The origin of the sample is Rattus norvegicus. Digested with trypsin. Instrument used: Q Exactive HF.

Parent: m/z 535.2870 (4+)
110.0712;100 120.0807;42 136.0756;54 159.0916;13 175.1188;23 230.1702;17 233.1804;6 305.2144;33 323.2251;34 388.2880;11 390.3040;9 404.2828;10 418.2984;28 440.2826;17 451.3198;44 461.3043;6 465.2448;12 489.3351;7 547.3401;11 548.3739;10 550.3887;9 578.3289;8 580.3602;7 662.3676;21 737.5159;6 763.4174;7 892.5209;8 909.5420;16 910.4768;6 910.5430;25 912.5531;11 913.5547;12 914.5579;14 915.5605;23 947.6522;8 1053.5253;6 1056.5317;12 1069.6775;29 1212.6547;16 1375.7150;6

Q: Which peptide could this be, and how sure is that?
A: [TMTpro]-LEDTYFDRDVEK[TMTpro]
Certainty: 0.99

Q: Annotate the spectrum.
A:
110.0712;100 [n/a] 120.0807;42 [Imm-F] 136.0756;54 [Imm-Y] 159.0916;13 [n/a] 175.1188;23 [n/a] 230.1702;17 [n/a] 233.1804;6 [n/a] 305.2144;33 [intact tag] 323.2251;34 [n/a] 388.2880;11 [n/a] 390.3040;9 [a1] 404.2828;10 [n/a] 418.2984;28 [b1] 440.2826;17 [n/a] 451.3198;44 [y1] 461.3043;6 [n/a] 465.2448;12 [n/a] 489.3351;7 [n/a] 547.3401;11 [b2] 548.3739;10 [n/a] 550.3887;9 [n/a] 578.3289;8 [n/a] 580.3602;7 [y2] 662.3676;21 [b3] 737.5159;6 [n/a] 763.4174;7 [b4] 892.5209;8 [n/a] 909.5420;16 [n/a] 910.4768;6 [n/a] 910.5430;25 [n/a] 912.5531;11 [n/a] 913.5547;12 [n/a] 914.5579;14 [n/a] 915.5605;23 [n/a] 947.6522;8 [n/a] 1053.5253;6 [n/a] 1056.5317;12 [n/a] 1069.6775;29 [n/a] 1212.6547;16 [y7] 1375.7150;6 [y8]

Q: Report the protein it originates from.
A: Hydroxymethylglutaryl-CoA synthase, cytoplasmic (Hmgcs1, P17425), residues 306 to 317.

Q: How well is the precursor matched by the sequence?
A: Error 0.0 ppm vs. calculated m/z 535.2870.

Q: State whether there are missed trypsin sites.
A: Count: 1. Location: after R8.